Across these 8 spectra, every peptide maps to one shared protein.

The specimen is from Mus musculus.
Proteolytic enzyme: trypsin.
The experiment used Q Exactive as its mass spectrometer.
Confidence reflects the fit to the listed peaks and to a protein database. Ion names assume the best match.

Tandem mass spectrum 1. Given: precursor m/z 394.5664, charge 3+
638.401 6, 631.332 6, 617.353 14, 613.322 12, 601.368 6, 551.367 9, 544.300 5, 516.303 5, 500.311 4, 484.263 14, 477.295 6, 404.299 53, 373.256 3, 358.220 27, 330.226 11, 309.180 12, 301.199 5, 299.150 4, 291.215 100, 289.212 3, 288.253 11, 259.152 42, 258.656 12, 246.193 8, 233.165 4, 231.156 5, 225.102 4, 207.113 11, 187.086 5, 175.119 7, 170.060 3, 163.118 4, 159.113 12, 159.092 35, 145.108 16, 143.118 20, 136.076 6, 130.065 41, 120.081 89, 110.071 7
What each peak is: imm F (120.08), whole tag (145.11), imm W (159.09), a1 (231.16), b1 (259.15), y1 (291.22), a2 (330.23), b2 (358.22), y2 (404.30), a3 (516.30), b3 (544.30), y3 (551.37), b4-H2O (613.32), b4 (631.33), y4 (638.40)
Suggested sequence: [+144.1021]-NVWSFLK[+144.1021]
Est. probability: 0.99
Other candidates: none found

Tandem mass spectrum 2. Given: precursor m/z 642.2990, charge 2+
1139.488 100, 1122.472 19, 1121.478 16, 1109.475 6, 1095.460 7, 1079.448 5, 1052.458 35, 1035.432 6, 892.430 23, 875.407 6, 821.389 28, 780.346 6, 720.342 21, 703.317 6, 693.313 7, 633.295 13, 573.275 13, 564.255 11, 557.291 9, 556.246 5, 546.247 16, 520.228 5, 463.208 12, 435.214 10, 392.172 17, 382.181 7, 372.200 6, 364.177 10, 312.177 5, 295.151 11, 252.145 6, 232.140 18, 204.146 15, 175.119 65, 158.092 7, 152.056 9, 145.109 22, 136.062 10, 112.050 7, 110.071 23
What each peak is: imm H (110.07), whole tag (145.11), y1-NH3 (158.09), y1 (175.12), a1 (204.15), b1 (232.14), y2-NH3 (295.15), y2 (312.18), a2 (364.18), y3-NH3 (382.18), b2 (392.17), a3 (435.21), b3 (463.21), b4-H2O (546.25), y5-NH3 (556.25), b4 (564.26), y5 (573.28), parent-H2O++ (633.30), b5-H2O (693.31), y6-NH3 (703.32), y6 (720.34), b6-H2O (780.35), y7 (821.39), y8-NH3 (875.41), y8 (892.43), y9-NH3 (1035.43), y9 (1052.46), b9 (1109.48)
Suggested sequence: [+144.1021]-SC[+57.0215]ATFSSSHR
Est. probability: 0.99
Other candidates: none found

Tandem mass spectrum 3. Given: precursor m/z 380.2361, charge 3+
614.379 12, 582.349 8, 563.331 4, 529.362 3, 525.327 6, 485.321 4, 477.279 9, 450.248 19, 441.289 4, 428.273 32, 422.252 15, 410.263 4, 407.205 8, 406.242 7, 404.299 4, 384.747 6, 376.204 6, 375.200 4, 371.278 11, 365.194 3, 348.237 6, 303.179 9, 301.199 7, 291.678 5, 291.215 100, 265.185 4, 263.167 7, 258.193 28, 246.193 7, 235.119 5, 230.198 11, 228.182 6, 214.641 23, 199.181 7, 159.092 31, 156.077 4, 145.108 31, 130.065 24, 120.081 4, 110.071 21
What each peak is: imm H (110.07), whole tag (145.11), imm W (159.09), y2++ (214.64), a1 (230.20), int. PH (235.12), b1 (258.19), y3++ (263.17), y1 (291.22), y4++ (291.68), b2 (371.28), y5-NH3++ (376.20), y2-H2O (410.26), y2 (428.27), y3 (525.33), a3 (529.36), y4 (582.35), b4 (614.38)
Suggested sequence: [+144.1021]-LIWGPHK[+144.1021]
Est. probability: 0.99
Other candidates: none found

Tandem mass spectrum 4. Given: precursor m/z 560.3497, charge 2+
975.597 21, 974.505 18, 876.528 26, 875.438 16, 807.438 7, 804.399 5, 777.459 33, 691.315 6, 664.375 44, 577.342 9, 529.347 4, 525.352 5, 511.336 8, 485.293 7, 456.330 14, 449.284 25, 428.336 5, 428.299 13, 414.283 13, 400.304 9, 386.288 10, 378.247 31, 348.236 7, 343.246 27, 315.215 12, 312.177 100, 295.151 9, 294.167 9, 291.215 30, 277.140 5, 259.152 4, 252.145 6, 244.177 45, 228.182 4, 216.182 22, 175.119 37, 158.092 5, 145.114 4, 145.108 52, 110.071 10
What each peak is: whole tag (145.11), a1 (216.18), b1 (244.18), y1 (291.22), b2 (343.25), y2 (378.25), a3 (428.34), y3 (449.28), b3 (456.33), b4-H2O (525.35), y4 (577.34), y5 (664.38), y6 (777.46), y7 (876.53)
Suggested sequence: [+144.1021]-VVLSQASK[+144.1021]
Est. probability: 0.99
Other candidates: none found

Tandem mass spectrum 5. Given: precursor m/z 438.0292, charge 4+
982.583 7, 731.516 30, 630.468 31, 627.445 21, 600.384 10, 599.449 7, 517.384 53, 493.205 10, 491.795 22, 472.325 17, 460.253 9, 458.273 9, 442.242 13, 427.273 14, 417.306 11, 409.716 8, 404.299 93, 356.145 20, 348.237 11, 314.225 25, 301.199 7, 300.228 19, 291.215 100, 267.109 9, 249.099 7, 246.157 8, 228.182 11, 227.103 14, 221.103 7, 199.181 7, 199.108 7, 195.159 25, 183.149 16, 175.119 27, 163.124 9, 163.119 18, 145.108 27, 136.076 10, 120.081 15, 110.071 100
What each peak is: imm H (110.07), whole tag (145.11), int. PE-CO (199.11), int. PE (227.10), int. EH-H2O (249.10), int. EH (267.11), y1 (291.22), b3++ (314.23), int. PEE (356.15), y2 (404.30), b1 (417.31), b5++ (427.27), b6++ (491.80), int. PEEH (493.21), y3 (517.38), a3 (599.45), b3 (627.45), y4 (630.47), b6 (982.58)
Suggested sequence: [+144.1021]-K[+144.1021]PIPEEHLILK[+144.1021]
Est. probability: 0.99
Other candidates: none found

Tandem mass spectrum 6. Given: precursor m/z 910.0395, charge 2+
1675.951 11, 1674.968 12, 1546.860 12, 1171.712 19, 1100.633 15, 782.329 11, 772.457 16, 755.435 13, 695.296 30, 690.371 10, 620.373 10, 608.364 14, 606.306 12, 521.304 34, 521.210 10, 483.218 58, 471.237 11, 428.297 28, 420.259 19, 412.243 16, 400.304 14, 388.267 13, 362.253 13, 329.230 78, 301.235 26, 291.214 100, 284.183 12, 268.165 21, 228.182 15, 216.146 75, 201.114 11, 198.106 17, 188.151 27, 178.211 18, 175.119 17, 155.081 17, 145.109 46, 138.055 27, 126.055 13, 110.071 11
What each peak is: whole tag (145.11), y1 (291.21), b2-NH3 (412.24), y2 (420.26), y3 (521.30), b4-NH3 (608.36), y4 (620.37), b5-NH3 (755.44), b5 (772.46), b8 (1100.63)
Suggested sequence: [+144.1021]-RQPVFISQVVTEK[+144.1021]
Est. probability: 0.99
Other candidates: none found

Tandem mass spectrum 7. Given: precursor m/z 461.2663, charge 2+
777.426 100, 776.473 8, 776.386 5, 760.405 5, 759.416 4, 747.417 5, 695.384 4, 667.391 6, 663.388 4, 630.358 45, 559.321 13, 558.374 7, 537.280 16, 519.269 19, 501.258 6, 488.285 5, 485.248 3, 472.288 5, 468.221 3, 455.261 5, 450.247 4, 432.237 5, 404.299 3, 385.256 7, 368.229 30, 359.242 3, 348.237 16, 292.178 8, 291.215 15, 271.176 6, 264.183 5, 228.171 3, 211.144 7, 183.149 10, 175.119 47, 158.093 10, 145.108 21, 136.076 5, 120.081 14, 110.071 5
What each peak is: imm F (120.08), whole tag (145.11), y1-NH3 (158.09), y1 (175.12), int. PL-CO (183.15), int. PL (211.14), a1 (264.18), y2-NH3 (271.18), b1 (292.18), y3-NH3 (368.23), y3 (385.26), b3-H2O (432.24), b3 (450.25), y4-NH3 (455.26), y4 (472.29), b4-H2O (519.27), b4 (537.28), y5 (559.32), y6 (630.36), b6 (747.42)
Suggested sequence: [+144.1021]-FASSPLR
Est. probability: 0.99
Other candidates: none found

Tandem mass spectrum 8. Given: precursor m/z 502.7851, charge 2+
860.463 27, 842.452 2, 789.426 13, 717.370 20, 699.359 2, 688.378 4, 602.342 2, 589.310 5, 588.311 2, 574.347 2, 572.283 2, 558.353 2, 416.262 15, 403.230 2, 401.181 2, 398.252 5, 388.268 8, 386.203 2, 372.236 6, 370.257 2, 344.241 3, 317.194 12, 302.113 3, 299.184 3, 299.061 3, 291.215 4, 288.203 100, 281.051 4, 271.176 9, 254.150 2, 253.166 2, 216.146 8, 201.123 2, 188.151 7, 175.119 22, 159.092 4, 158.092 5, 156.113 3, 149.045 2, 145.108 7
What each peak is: whole tag (145.11), y1-NH3 (158.09), imm W (159.09), y1 (175.12), a1 (188.15), int. TV (201.12), b1 (216.15), y2-NH3 (271.18), y2 (288.20), b2-H2O (299.18), int. WD (302.11), b2 (317.19), y3-NH3 (386.20), a3 (388.27), b3-H2O (398.25), int. VWD (401.18), y3 (403.23), b3 (416.26), y4-NH3 (572.28), a4 (574.35), y4 (589.31), b4 (602.34), y5 (688.38), b5-H2O (699.36), b5 (717.37), y6 (789.43)
Suggested sequence: [+144.1021]-ATVWDLR
Est. probability: 0.99
Other candidates: none found

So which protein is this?
Protein transport protein Sec31A (Sec31a, Q3UPL0).

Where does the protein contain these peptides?
SCATFSSSHR (59-68), LIWGPHK (72-78), ATVWDLR (193-199), FASSPLR (248-254), RQPVFISQVVTEK (423-435), NVWSFLK (471-477), KPIPEEHLILK (1120-1130), VVLSQASK (1220-1227).

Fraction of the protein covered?
The peptides include 70 of the 1230 residues of the protein (6%).